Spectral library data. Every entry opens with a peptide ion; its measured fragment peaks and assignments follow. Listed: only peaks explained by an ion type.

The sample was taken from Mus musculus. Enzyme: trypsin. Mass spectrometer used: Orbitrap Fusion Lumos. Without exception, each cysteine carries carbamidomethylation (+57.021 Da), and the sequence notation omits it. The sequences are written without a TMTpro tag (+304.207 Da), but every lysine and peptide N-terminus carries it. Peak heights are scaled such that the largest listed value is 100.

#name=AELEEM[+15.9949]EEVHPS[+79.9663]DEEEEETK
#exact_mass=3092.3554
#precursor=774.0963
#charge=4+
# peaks
110.071 ... 22 [imm. H], 213.087 ... 10 [int(ET-18)], 231.097 ... 8 [int(ET)], 235.119 ... 5 [int(HP)], 241.081 ... 20 [int(EE-18)], 245.076 ... 7 [int(DE)], 259.092 ... 15 [int(EE)], 276.687 ... 6 [y2^2+],
277.085 ... 5 [int(EM[+15.9949])], 305.214 ... 19 [intact tag], 332.203 ... 3 [y3-18^2+], 348.256 ... 4 [a1], 376.251 ... 10 [b1], 388.117 ... 3 [int(EEM[+15.9949]-18)], 406.129 ... 3 [int(EEM[+15.9949])], 451.320 ... 100 [y1],
505.294 ... 26 [b2], 552.367 ... 77 [y2], 618.378 ... 30 [b3], 663.399 ... 11 [y3-18], 681.410 ... 26 [y3], 747.420 ... 37 [b4], 792.442 ... 6 [y4-18], 810.453 ... 5 [y4],
876.463 ... 25 [b5], 964.429 ... 5 [b14-98^2+], 1152.535 ... 4 [b7], 1217.581 ... 11 [b8-64], 1281.582 ... 13 [b8], 1316.651 ... 12 [b9-64], 1380.650 ... 18 [b9], 1517.709 ... 27 [b10],
1798.815 ... 9 [b13-98], 2025.828 ... 9 [b14], 2056.895 ... 14 [b15-98], 2154.866 ... 12 [b15], 2185.935 ... 16 [b16-98]
How sure: almost certain, 99%

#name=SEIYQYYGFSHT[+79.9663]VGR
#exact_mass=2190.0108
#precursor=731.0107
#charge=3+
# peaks
110.071 ... 9 [imm. H], 120.080 ... 10 [imm. F], 136.075 ... 99 [imm. Y], 158.092 ... 2 [y1-17], 175.118 ... 10 [y1], 221.091 ... 2 [int(YG)], 225.098 ... 5 [int(SH)], 232.140 ... 10 [y2],
264.134 ... 2 [int(YQ-28)], 276.154 ... 6 [y5-98^2+], 292.128 ... 13 [int(YQ)], 305.214 ... 10 [intact tag], 319.672 ... 2 [y6-98^2+], 325.144 ... 2 [y5^2+], 331.208 ... 11 [y3], 392.245 ... 7 [b1],
414.245 ... 14 [y4-98], 421.717 ... 3 [y8-98^2+], 493.294 ... 5 [a2], 503.277 ... 3 [b2-18], 512.224 ... 3 [y4], 521.288 ... 62 [b2], 551.304 ... 11 [y5-98], 552.237 ... 2 [y9^2+],
606.378 ... 12 [a3], 634.372 ... 100 [b3], 638.336 ... 15 [y6-98], 769.440 ... 5 [a4], 785.405 ... 5 [y7-98], 797.436 ... 47 [b4], 842.425 ... 56 [y8-98], 897.498 ... 5 [a5],
925.493 ... 38 [b5], 940.402 ... 4 [y8], 1005.488 ... 52 [y9-98], 1060.560 ... 3 [a6], 1071.530 ... 3 [b6-17], 1088.557 ... 8 [b6], 1168.552 ... 22 [y10-98], 1296.605 ... 8 [y11-98]
How sure: almost certain, 99%

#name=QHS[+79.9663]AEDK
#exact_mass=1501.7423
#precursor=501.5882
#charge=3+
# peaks
110.071 ... 60 [imm. H], 276.664 ... 4 [b2-18^2+], 305.214 ... 33 [intact tag], 369.168 ... 8 [b3^2+], 405.278 ... 20 [a1], 433.273 ... 100 [b1], 451.319 ... 63 [y1], 542.336 ... 34 [a2],
566.346 ... 53 [y2], 570.331 ... 34 [b2], 639.353 ... 95 [b3-98], 677.378 ... 16 [y3-18], 695.389 ... 34 [y3], 710.389 ... 39 [b4-98], 766.425 ... 16 [y4], 835.448 ... 16 [y5-98],
839.433 ... 25 [b5-98], 954.459 ... 34 [b6-98], 972.506 ... 40 [y6-98]
How sure: almost certain, 99%

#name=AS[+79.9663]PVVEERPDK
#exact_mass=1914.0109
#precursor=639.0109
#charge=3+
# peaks
305.214 ... 48 [intact tag], 332.203 ... 8 [y3^2+], 348.256 ... 8 [a1], 376.251 ... 27 [b1], 410.253 ... 13 [y4^2+], 445.272 ... 83 [b2-98], 451.319 ... 82 [y1], 539.296 ... 8 [y6^2+],
566.346 ... 6 [y2], 588.830 ... 7 [y7^2+], 641.393 ... 14 [b4-98], 663.399 ... 42 [y3], 739.370 ... 8 [b4], 740.461 ... 6 [b5-98], 869.504 ... 12 [b6-98], 948.542 ... 48 [y5],
1077.587 ... 6 [y6], 1366.727 ... 23 [b10-98], 1372.774 ... 100 [y9], 1441.796 ... 10 [y10-98], 1915.016 ... 63 [parent]
How sure: almost certain, 99%